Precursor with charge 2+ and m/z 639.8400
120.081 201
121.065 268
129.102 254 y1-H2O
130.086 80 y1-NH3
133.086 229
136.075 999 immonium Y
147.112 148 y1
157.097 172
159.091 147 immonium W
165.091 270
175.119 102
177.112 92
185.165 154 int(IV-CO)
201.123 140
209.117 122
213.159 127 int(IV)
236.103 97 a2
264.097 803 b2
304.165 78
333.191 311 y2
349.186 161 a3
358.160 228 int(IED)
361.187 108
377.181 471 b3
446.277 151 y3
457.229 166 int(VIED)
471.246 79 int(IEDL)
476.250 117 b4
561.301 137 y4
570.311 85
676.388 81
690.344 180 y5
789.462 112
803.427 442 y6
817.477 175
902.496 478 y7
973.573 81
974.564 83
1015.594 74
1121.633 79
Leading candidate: [Carbamyl]-GYIVIEDLWK
How sure: secure, 99%
Modifications: carbamylation on the N-terminus | Calculated monoisotopic mass: 1277.6656 Da | Precursor mass error: -0.1 ppm | Matched intensity: 69% | Protein match: MICOS complex subunit MIC26 (APOO, Q9BUR5) | Residues: 173-182 | Protein's organism: Homo sapiens | Precursor neutral mass: 1277.665 Da | Stretches of unproven order: G1-Y2

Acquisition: The sample analysed here came from Homo sapiens. Experimental condition: run type: fraction series; strain: HEK293; material: cells; dose: 250 µg peptide; fraction: 01. Proteins were cut into peptides with trypsin. Ions fragmented via HCD.